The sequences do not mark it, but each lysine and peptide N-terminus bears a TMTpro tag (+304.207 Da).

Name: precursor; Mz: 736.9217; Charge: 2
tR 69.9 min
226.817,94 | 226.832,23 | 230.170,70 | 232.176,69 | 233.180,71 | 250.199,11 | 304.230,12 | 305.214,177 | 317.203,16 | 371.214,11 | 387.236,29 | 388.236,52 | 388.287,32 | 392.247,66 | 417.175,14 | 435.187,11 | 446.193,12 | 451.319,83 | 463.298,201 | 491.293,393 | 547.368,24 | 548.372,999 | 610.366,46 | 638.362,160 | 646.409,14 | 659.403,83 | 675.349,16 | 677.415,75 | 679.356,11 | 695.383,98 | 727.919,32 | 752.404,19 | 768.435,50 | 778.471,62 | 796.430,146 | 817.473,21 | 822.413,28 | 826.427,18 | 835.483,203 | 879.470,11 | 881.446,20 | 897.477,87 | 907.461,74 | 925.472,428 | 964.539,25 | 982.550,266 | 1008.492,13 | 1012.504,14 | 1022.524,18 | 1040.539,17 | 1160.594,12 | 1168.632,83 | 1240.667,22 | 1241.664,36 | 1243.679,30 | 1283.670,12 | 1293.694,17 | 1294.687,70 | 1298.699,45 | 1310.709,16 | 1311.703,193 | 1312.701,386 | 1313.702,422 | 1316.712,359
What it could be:
* WFGTEPK (very high)
PTMs: only the fixed ones; Formula: C58[13C]14H107N11[15N]4O17; Backbone bonds with an ion: 6 of 6; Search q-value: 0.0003; Neutral mass: 1471.829 Da
What each peak is: y1 451.319, y2 548.372, y3 677.415, y5 835.483, y6 982.550, b1 491.293, b2 638.362, b3 695.383, b4 796.430, b5 925.472, b6 1022.524, y3-H2O 659.403, y5-H2O 817.473, y6-H2O 964.539, b5-H2O 907.461, a1 463.298, a2 610.366, a4 768.435, a5 897.477, precursor-H2O 2+ 727.919, internal FGTE 435.187, tag ion 305.214

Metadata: The enzyme used for digestion was trypsin. These spectra were measured on Orbitrap Fusion Lumos.